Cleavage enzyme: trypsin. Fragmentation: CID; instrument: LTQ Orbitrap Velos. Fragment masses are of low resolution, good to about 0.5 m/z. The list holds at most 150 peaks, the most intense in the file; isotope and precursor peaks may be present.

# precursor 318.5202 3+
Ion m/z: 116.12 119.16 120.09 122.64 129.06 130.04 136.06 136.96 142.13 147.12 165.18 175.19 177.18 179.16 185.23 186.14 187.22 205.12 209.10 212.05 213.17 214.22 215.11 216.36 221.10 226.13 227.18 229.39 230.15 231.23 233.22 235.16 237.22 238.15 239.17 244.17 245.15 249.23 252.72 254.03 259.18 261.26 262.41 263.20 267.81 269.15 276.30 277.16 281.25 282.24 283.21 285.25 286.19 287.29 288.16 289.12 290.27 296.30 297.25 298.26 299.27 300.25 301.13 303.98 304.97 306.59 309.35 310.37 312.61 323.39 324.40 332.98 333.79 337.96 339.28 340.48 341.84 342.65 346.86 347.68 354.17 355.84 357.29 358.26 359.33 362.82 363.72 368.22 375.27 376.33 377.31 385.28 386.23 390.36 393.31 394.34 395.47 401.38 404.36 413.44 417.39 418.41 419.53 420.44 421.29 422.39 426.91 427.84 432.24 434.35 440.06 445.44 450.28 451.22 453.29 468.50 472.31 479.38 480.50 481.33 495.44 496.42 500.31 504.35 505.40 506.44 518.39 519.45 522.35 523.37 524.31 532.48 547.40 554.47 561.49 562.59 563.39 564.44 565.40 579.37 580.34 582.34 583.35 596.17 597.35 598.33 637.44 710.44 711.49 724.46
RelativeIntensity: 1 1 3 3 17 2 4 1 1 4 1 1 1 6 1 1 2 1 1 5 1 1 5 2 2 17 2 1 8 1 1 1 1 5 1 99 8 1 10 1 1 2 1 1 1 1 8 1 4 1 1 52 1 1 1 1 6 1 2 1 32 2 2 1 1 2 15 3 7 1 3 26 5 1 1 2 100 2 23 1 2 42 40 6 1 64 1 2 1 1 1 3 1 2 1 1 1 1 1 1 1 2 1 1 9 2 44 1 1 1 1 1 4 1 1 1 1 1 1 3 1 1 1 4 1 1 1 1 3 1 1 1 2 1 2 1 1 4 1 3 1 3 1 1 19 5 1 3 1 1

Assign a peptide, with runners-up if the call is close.
TKYGFLPK (very strong, 99%)

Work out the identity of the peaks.
120.09 is imm(F); 129.06 is y1-H2O; 136.06 is imm(Y); 147.12 is y1; 230.15 is b2; 244.17 is y2; 252.72 is y4²⁺; 281.25 is y5²⁺; 285.25 is y7³⁺; 299.27 is b5²⁺; 346.86 is b6-H2O²⁺; 355.84 is b6²⁺; 357.29 is y3; 358.26 is y3+i; 362.82 is y6²⁺; 426.91 is y7²⁺; 450.28 is b4; 451.22 is b4+i; 504.35 is y4; 505.40 is y4+i; 561.49 is y5; 562.59 is y5+i; 597.35 is b5; 598.33 is b5+i; 710.44 is b6; 711.49 is b6+i

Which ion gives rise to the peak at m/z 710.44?
The ion b6 gives the peak at m/z 710.44; it corresponds to the first 6 residues (TKYGFL), charge 1+.

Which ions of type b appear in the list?
b2, b4, b5 and b6.